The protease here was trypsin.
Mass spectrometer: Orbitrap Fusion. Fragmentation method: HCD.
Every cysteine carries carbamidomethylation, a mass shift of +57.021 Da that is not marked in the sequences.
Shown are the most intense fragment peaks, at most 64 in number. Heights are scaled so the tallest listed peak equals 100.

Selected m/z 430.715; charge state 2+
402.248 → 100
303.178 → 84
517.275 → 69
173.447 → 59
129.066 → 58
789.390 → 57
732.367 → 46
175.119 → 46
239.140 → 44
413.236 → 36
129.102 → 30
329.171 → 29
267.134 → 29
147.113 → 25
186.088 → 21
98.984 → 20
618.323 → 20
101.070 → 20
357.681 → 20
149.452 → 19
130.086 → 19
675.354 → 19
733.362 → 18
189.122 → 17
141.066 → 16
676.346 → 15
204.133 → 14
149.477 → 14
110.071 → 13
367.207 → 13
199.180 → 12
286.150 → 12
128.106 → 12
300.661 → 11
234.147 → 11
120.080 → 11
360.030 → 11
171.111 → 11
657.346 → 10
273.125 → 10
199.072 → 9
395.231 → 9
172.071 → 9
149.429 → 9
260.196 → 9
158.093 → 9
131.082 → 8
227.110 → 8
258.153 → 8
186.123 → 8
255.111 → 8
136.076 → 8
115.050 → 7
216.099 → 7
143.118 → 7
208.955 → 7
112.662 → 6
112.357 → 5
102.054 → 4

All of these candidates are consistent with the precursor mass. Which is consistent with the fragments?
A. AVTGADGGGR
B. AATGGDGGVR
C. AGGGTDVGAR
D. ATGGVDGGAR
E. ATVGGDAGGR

C fits best. How many b and y ions match? 3 for A, 2 for B, 9 for C, 3 for D and 2 for E.

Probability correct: 0.99
Annotation: 101.070 a2, 115.050 GG internal, 129.066 b2, 158.093 a3, 172.071 GGG internal, 175.119 y1, 186.088 b3, 216.099 GGT internal, 286.150 y3-NH3, 300.661 y6-H2O 2+, 303.178 y3, 329.171 y7-H2O 2+, 357.681 y8-H2O 2+, 402.248 y4, 517.275 y5, 618.323 y6, 732.367 y8, 789.390 y9